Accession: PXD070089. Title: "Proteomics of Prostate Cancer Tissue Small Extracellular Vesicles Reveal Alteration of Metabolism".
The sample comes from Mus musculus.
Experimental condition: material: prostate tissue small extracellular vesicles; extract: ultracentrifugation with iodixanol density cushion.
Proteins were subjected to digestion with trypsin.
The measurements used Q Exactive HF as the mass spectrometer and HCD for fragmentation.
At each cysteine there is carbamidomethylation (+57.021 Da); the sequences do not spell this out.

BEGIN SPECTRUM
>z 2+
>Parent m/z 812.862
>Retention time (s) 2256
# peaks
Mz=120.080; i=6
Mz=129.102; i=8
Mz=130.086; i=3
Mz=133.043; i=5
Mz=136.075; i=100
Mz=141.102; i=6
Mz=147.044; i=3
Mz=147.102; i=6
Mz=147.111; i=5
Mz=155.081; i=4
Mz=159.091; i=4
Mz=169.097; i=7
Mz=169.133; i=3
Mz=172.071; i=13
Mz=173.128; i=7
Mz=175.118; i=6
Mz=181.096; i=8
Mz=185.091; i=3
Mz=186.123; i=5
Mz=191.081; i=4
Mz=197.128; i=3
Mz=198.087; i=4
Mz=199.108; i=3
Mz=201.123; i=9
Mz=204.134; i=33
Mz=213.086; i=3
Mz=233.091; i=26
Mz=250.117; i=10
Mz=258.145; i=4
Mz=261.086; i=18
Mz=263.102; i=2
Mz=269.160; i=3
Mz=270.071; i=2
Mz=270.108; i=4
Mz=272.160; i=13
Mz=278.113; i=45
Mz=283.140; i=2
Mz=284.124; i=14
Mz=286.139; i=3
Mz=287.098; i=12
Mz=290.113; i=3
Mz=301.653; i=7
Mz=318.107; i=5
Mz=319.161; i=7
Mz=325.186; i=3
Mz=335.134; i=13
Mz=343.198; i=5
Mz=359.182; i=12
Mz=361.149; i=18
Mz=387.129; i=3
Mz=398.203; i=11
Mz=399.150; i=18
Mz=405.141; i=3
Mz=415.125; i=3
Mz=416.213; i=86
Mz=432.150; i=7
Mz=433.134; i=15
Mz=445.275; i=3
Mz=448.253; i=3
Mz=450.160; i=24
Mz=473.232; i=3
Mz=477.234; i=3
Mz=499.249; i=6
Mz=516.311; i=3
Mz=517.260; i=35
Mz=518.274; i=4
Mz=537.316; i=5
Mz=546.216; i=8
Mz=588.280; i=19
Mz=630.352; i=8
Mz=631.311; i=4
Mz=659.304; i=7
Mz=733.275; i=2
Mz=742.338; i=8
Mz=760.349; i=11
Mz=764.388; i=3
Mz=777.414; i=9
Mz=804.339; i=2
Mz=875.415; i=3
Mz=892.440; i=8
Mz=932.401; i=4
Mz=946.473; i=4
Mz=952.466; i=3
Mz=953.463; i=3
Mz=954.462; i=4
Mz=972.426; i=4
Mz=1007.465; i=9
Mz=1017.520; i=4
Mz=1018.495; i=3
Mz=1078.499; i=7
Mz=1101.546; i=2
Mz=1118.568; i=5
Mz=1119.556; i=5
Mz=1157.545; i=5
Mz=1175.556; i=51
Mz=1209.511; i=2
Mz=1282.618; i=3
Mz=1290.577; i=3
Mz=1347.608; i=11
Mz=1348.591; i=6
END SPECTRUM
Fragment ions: 120.080 -> F immonium, 129.102 -> y1-H2O, 130.086 -> y1-NH3, 136.075 -> Y immonium, 141.102 -> int(PA-CO), 147.111 -> y1, 169.097 -> int(PA), 172.071 -> int(NG), 181.096 -> int(TP-H2O), 185.091 -> int(DP-CO), 186.123 -> y2-H2O, 199.108 -> int(TP), 204.134 -> y2, 213.086 -> int(DP), 250.117 -> a2, 261.086 -> b2-NH3, 263.102 -> int(DF), 270.108 -> int(GDP), 278.113 -> b2, 284.124 -> int(DPA), 287.098 -> int(NGD), 318.107 -> b3-NH3, 319.161 -> y3, 335.134 -> b3, 398.203 -> y4-H2O, 399.150 -> int(DPAD), 416.213 -> y4, 432.150 -> b4-H2O, 433.134 -> b4-NH3, 450.160 -> b4, 477.234 -> int(DFLT), 499.249 -> y5-H2O, 517.260 -> y5, 546.216 -> int(PADDF), 588.280 -> y11^2, 659.304 -> int(PADDFL), 733.275 -> b7, 777.414 -> y7, 804.339 -> precursor-NH3^2, 875.415 -> y8-NH3, 892.440 -> y8, 1007.465 -> y9, 1078.499 -> y10, 1157.545 -> y11-H2O, 1175.556 -> y11, 1209.511 -> b11, 1290.577 -> y12, 1347.608 -> y13
First choice: YNGDPADDFLTPDGK - 99%
Elemental formula: C71H101N17O27 | Monoisotopic mass: 1623.7053 Da | Share of listed intensity explained: 72% | Backbone bonds with an ion: 12 of 14 | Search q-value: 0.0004 | Precursor neutral mass: 1623.709 Da | Termini: one end was not made by the enzyme | Residues whose order the peaks leave open: Y1-N2, F9-L10